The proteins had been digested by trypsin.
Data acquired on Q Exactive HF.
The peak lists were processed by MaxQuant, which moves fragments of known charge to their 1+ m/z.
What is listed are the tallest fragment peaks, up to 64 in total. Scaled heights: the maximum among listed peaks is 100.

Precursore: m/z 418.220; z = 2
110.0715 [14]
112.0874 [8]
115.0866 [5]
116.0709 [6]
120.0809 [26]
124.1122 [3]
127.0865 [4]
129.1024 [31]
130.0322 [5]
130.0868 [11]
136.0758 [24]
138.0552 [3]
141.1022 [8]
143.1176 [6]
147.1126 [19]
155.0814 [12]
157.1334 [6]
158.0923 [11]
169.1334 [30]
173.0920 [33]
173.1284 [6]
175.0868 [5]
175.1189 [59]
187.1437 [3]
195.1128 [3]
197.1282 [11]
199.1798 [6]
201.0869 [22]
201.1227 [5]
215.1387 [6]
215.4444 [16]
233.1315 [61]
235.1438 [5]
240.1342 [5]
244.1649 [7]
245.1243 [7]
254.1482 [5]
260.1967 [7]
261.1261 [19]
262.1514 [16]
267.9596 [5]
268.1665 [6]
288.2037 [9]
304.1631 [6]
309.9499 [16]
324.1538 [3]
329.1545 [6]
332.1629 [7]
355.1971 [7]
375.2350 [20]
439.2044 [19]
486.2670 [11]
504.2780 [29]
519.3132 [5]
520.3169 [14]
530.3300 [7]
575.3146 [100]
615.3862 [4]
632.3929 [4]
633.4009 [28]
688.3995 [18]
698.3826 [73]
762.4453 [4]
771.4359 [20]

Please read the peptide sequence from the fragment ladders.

The neutral mass of the precursor (m/z 418.220, 2+) is 834.425 Da.

With water plus a proton (19.018) as the starting point, the y ladder from the C-terminus reads:
y1 175.1189: +156.1011 = R
y2 262.1514: +87.0325 = S
y3 375.2350: +113.0836 = L/I
y4 504.2780: +129.0430 = E
y5 575.3146: +71.0366 = A
y6 688.3995: +113.0849 = L/I
From: last y ion; to: whole peptide (MH+); difference: 147.03 = M(+15.99)

b series, N-terminal end first, starting from the mass of a proton (1.007):
b2 261.1261: +260.1188 = a mass that would fit L/I + M(+15.99), or P + Y
b3 332.1629: +71.0368 = A

Peptide: M(ox)LAELSR | calculated mass: 834.427 Da. Caveat: nothing in these steps tells L from I.

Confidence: almost certain
Interpreted peaks:
m/z 175.12: y1
m/z 262.15: y2
m/z 375.24: y3
m/z 504.28: y4
m/z 575.31: y5
m/z 688.40: y6
m/z 261.13: b2
m/z 332.16: b3
m/z 158.09: y1-NH3
m/z 245.12: y2-NH3
m/z 486.27: y4-H2O
m/z 197.13: b2-CH4SO
m/z 268.17: b3-CH4SO
m/z 233.13: a2
m/z 112.09: imm R-NH3